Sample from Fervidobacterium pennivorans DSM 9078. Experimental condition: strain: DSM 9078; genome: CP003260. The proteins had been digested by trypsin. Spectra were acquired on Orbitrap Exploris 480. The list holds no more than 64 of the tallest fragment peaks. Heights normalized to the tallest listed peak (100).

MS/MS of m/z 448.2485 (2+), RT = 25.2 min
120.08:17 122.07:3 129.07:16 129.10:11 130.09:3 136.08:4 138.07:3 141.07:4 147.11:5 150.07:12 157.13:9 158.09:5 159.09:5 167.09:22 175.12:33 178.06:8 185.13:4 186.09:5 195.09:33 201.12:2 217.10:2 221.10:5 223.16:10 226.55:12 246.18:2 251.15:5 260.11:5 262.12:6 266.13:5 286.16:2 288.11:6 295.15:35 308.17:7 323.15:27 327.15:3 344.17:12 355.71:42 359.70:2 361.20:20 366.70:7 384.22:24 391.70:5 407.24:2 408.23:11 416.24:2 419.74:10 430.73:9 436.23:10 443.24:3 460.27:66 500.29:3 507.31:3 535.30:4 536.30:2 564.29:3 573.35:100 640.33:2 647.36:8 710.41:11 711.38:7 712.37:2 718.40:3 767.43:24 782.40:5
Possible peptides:
1) GAGHIVWR: 0.99
Formula: C41H62N14O9 | Mass error: +0.0 ppm | Intensity explained: 75% | Backbone bonds with an ion: 7 of 7 | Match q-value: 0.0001 | Organism: Fervidobacterium pennivorans | Neutral mass: 894.482 Da | Stretches of unproven order: none
Matched peaks:
120.08 17 ?
122.07 3 ?
129.07 16 b2
129.10 11 ?
130.09 3 ?
136.08 4 ?
138.07 3 ?
141.07 4 ?
147.11 5 ?
150.07 12 ?
157.13 9 ?
158.09 5 a3
159.09 5 imm. W
167.09 22 internal GH-CO
175.12 33 y1
178.06 8 ?
185.13 4 ?
186.09 5 b3
195.09 33 internal GH
201.12 2 ?
217.10 2 ?
221.10 5 ?
223.16 10 internal HI-CO
226.55 12 ?
246.18 2 ?
251.15 5 internal HI
260.11 5 ?
262.12 6 ?
266.13 5 internal AGH
286.16 2 internal VW
288.11 6 ?
295.15 35 a4
308.17 7 internal GHI
323.15 27 b4
327.15 3 ?
344.17 12 y2-NH3
355.71 42 y5++
359.70 2 ?
361.20 20 y2
366.70 7 ?
384.22 24 y6++
391.70 5 ?
407.24 2 internal GHIV
408.23 11 a5
416.24 2 ?
419.74 10 y7++
430.73 9 ?
436.23 10 b5
443.24 3 y3-NH3
460.27 66 y3
500.29 3 ?
507.31 3 ?
535.30 4 b6
536.30 2 internal HIVW
564.29 3 ?
573.35 100 y4
640.33 2 ?
647.36 8 ?
710.41 11 y5
711.38 7 ?
712.37 2 ?
718.40 3 ?
767.43 24 y6
782.40 5 ?